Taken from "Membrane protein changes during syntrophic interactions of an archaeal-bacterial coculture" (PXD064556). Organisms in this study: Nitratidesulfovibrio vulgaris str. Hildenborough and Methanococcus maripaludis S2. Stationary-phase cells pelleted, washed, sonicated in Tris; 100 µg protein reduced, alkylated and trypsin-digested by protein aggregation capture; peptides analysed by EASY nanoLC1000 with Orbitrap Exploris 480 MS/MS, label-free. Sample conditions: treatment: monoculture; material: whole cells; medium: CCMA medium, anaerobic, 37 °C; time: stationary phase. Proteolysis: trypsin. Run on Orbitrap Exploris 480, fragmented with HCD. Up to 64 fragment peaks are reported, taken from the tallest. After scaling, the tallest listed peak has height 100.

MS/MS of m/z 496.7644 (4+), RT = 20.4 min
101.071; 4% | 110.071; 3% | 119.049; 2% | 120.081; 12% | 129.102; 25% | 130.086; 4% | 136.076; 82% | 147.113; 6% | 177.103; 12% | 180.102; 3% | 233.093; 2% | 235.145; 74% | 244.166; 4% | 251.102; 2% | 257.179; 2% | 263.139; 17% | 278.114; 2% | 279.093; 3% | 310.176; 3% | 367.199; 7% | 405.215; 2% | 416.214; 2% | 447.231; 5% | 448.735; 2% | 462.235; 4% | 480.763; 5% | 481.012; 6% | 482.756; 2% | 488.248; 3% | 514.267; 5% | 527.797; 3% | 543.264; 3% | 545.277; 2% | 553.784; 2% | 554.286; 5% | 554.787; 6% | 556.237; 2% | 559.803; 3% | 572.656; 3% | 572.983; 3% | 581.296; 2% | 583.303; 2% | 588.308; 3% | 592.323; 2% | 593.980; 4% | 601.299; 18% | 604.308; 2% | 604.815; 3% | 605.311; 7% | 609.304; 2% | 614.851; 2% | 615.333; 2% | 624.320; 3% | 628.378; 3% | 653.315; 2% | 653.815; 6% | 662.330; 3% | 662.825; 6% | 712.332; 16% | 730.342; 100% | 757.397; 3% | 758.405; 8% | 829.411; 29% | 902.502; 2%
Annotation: 120.081 imm. F, 129.102 y_1-H2O, 130.086 y_1-NH3, 147.113 y_1, 177.103 a_2, 244.166 y_2, 257.179 y_4^2+, 462.235 b_4, 480.763 precursor-CH4SO^4+, 481.012 precursor-CH4SO^4+ isotope, 527.797 y_9-CH4SO^2+, 543.264 b_13^3+, 559.803 y_9^2+, 592.323 y_10-CH4SO^2+, 593.980 y_14^3+, 609.304 b_5, 624.320 y_10^2+, 628.378 y_5
Leading candidate: GFKEFKETEM(+15.99)IDRLPK (0.90)
Modifications: oxidation on M10; Share of listed intensity explained: 18%; Bond coverage: 10 of 15; Source protein: Threonine synthase (thrC, Q6M0Y3); Location: 244-259; Taxon: Methanococcus maripaludis
Probably mixed in: YVESFGYK/2 at m/z 496.74, with 263.139 b_2, 310.176 y_2, 367.199 y_3, 514.267 y_4, 601.299 y_5, 730.342 y_6, 829.411 y_7